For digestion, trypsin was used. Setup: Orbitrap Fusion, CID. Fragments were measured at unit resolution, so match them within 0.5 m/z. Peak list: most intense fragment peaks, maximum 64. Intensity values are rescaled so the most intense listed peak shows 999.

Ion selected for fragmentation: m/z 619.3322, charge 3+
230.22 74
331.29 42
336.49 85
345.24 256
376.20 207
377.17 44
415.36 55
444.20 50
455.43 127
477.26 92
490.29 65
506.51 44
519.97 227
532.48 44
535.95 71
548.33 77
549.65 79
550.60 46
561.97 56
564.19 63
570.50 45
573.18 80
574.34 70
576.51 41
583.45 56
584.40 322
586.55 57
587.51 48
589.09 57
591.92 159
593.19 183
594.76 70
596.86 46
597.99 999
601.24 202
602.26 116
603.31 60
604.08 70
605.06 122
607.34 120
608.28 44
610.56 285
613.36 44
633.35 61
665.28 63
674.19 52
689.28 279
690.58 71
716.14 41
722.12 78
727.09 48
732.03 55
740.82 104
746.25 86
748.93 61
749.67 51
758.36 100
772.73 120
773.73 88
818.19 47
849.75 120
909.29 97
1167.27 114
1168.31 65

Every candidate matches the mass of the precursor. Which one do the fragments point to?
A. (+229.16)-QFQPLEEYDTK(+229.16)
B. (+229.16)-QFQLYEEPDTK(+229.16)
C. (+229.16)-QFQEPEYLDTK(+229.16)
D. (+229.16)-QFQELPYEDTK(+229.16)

Selected: B, (+229.16)-QFQLYEEPDTK(+229.16).

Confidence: 99%
Ion assignments: y4(2+) 345.24, y1 376.20, y1 isotope 377.17, b5(2+) 455.43, y2 477.26, b6(2+) 519.97, b7(2+) 584.40, a3 605.06, y4 689.28, b10(2+) or y10-18(2+) 740.82, b4 746.25, y10(2+) 749.67, y5 818.19, b5 909.29, b7 1167.27, b7 isotope 1168.31